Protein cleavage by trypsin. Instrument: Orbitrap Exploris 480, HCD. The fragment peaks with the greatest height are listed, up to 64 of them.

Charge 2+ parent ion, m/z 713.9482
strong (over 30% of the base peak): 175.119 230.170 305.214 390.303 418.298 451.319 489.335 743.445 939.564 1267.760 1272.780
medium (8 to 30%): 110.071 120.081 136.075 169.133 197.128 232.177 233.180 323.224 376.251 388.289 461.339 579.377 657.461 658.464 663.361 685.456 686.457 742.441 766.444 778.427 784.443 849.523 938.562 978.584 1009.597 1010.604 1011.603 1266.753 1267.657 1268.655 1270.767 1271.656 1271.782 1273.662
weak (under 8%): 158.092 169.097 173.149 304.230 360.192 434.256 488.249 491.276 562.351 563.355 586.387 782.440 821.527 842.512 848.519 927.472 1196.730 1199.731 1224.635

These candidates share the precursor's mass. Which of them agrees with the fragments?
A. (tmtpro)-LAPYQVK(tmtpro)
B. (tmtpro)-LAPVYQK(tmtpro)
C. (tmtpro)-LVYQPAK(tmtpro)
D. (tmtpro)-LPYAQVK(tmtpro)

Best fit: B
Totals of matched b and y ions: 6 for A, 10 for B, 3 for C and 3 for D.

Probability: 0.99
Labelled peaks:
| m/z | ion |
|---|---|
| 136.08 | immonium Y |
| 305.21 | intact tag |
| 360.19 | int. PVY |
| 390.30 | a1 |
| 418.30 | b1 |
| 451.32 | y1 |
| 461.34 | a2 |
| 488.25 | int. PVYQ |
| 489.34 | b2 |
| 562.35 | y2-17 |
| 579.38 | y2 |
| 586.39 | b3 |
| 657.46 | a4 |
| 685.46 | b4 |
| 742.44 | y3 |
| 848.52 | b5 |
| 938.56 | y5 |
| 1009.60 | y6 |